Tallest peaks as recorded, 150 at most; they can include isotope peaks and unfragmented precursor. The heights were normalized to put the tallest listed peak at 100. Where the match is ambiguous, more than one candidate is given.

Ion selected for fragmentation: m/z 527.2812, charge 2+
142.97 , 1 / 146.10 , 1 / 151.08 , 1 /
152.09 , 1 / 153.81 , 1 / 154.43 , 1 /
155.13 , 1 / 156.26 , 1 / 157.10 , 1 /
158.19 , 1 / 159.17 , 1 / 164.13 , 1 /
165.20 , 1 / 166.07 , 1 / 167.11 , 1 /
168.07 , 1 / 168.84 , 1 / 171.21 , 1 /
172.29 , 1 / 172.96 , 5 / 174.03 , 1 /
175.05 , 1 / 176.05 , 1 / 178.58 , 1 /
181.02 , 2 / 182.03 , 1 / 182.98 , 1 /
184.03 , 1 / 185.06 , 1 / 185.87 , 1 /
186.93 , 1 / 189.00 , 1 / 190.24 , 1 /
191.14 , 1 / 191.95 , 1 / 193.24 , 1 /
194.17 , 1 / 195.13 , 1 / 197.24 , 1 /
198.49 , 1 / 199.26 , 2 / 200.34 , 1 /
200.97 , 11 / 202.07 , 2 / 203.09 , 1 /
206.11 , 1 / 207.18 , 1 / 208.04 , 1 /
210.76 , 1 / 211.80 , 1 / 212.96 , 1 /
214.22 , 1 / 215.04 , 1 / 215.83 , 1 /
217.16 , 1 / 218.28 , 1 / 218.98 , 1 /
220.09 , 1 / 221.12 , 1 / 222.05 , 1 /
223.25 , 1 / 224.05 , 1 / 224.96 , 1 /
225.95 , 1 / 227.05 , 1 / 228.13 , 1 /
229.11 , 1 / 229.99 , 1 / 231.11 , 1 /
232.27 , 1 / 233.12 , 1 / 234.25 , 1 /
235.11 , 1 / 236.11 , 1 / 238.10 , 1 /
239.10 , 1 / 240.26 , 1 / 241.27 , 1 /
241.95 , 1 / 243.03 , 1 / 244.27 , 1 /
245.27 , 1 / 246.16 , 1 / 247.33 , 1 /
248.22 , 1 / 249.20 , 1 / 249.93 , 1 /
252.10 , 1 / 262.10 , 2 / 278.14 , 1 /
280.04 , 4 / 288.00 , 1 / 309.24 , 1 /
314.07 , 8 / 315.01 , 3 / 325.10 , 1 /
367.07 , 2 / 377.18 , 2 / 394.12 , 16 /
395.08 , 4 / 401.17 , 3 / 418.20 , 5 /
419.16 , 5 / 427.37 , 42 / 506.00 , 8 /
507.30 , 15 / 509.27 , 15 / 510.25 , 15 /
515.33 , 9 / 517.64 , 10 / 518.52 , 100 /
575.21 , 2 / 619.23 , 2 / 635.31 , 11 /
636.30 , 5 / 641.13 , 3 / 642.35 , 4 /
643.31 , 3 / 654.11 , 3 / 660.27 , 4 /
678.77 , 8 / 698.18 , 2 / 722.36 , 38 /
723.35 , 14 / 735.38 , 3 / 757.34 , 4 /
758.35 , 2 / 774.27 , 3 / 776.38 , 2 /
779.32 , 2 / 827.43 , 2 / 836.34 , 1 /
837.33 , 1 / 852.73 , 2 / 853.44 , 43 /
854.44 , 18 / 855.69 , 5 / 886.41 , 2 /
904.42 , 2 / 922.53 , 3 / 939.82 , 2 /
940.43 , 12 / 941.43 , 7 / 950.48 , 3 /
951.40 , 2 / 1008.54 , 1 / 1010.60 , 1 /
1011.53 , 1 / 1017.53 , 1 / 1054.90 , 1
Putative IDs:
#1 LSMSQLNEK[Label:2H(4)]	99%
Molecular formula: C43H72[2H]4N12O16S
Theoretical neutral mass: 1052.5474 Da
Matched intensity: 71%
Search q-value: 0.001
Taxon: Homo sapiens
Order taken from the database: E8-K9
Ions assigned: 280.04: y2+, 394.12: y3+, 507.30: y4+, 635.31: y5+, 722.36: y6+, 853.44: y7+, 427.37: y7++, 940.43: y8+, 200.97: b2+, 419.16: b4+, 660.27: b6+, 774.27: b7+, 418.20: y7-H2O++, 922.53: y8-H2O+, 314.07: b3-H2O+, 401.17: b4-H2O+, 642.35: b6-H2O+, 757.34: b7-NH3+, 172.96: a2+, 518.52: parent-H2O++, 395.08: y3+ isotope, 636.30: y5+ isotope, 723.35: y6+ isotope, 758.35: b7-NH3+ isotope, 854.44: y7+ isotope, 941.43: y8+ isotope

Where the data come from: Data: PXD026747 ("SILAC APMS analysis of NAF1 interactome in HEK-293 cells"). Taxonomy: Homo sapiens. The proteins underwent trypsin digestion. Tandem mass spectra were obtained on LTQ Orbitrap Elite. Fragment m/z values are accurate only to about 0.5.